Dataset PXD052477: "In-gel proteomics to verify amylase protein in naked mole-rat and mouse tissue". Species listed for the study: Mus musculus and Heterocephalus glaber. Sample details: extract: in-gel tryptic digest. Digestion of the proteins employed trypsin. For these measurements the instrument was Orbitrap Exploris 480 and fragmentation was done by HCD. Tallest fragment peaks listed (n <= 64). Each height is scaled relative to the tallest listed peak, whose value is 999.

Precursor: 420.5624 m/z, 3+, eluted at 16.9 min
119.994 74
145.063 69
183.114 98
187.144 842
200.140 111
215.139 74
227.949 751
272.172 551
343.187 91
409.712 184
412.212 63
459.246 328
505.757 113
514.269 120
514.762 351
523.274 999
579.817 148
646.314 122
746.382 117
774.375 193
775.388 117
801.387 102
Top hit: TLQVSSSREPR (confident)
Elemental formula: C51H90N18O19 | Calculated mass: 1258.6630 Da | Error: +1.9 ppm | Matched intensity: 66% | Backbone bonds with an ion: 5 of 10 | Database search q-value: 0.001 | Observed mass: 1258.665 Da
Peak labels: 272.172 is y2; 409.712 is y7^2; 459.246 is y8^2; 523.274 is y9^2; 579.817 is y10^2; 215.139 is b2; 801.387 is y7-17; 514.269 is y9-18^2; 514.762 is y9-17^2; 187.144 is a2